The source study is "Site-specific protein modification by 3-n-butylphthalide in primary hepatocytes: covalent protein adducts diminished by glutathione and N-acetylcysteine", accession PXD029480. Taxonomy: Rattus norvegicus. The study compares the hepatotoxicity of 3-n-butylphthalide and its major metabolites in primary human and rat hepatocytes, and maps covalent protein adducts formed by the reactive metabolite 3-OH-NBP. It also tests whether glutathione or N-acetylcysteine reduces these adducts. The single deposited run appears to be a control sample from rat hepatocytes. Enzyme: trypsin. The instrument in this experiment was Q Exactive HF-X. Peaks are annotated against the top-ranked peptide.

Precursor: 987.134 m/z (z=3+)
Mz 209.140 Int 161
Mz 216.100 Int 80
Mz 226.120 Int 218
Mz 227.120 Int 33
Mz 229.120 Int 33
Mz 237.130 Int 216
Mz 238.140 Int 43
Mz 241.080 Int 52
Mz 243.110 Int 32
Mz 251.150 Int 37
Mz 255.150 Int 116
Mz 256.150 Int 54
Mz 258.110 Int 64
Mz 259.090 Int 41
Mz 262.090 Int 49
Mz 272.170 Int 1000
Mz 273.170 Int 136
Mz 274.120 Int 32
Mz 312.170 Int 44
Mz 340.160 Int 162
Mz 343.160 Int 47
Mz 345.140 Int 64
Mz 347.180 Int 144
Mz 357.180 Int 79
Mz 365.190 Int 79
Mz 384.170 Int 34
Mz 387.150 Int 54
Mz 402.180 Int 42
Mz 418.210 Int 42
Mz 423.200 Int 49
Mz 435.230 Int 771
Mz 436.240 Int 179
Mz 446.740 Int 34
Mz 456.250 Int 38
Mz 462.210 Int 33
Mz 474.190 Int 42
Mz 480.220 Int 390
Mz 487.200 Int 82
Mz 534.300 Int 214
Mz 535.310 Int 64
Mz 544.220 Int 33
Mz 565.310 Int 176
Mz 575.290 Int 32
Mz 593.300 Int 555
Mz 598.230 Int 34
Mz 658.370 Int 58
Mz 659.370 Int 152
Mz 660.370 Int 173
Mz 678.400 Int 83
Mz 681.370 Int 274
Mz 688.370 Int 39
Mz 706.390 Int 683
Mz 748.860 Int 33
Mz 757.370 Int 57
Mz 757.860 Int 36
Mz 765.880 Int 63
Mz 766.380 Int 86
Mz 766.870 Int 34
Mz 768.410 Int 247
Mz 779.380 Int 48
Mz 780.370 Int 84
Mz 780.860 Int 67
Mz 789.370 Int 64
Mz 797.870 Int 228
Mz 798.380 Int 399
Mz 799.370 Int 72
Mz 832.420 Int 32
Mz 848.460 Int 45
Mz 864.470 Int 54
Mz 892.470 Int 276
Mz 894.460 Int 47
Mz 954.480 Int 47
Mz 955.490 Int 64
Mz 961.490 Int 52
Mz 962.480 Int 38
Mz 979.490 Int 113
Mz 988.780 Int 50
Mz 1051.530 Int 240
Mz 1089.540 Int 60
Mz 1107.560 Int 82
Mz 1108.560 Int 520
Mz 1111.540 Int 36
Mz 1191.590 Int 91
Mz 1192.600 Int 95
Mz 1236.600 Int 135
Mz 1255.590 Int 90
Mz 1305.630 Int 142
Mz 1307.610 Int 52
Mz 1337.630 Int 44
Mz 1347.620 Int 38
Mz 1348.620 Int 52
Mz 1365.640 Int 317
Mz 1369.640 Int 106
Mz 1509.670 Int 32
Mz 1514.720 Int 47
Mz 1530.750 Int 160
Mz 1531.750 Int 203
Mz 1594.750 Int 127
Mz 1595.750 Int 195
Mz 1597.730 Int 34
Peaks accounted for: a2 209.140, internal PQ 226.120, internal DI 229.120, b2 237.130, internal EE-H2O 241.080, internal QN 243.110, y2-NH3 255.150, internal QE 258.110, internal EE 259.090, y2 272.170, internal WS 274.120, internal PQN 340.160, internal VQD 343.160, internal SQE 345.140, b3-H2O 347.180, b3 365.190, internal QEE 387.150, y3-NH3 418.210, y3 435.230, b7++ 446.740, b4-H2O 462.210, b4 480.220, y4 534.300, internal PQNM[Oxidation]G 544.220, a5 565.310, b5-H2O 575.290, b5 593.300, y5 681.370, b6-H2O 688.370, b6 706.390, y13-CH4SO++ 765.880, y13-CH4SO++ M+1 766.380, y6 768.410, internal PWSFVY 780.370, y13-NH3++ 789.370, y13++ 797.870, a7 864.470, b7 892.470, y7 954.480, b8-H2O 961.490, b8-NH3 962.480, b8 979.490, y8 1051.530, b9-H2O 1089.540, b9 1107.560, y9 1108.560, y10-CH4SO 1191.590, y10-CH4SO M+1 1192.600, b10 1236.600, y10 1255.590, y11-CH4SO 1305.630, b11-H2O 1347.620, b11-NH3 1348.620, b11 1365.640, y11 1369.640, y13-CH4SO 1530.750, y13-CH4SO M+1 1531.750, y13 1594.750, y13 M+1 1595.750
Sequences that fit:
* HVQDIIWSQEEPQNM[Oxidation]GPWSFVYPR (confidence 0.99)
PTMs: oxidation on M15
Theoretical neutral mass: 2958.3759 Da
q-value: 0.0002
Stretches of unproven order: H1-V2, P12-Q13, P23-R24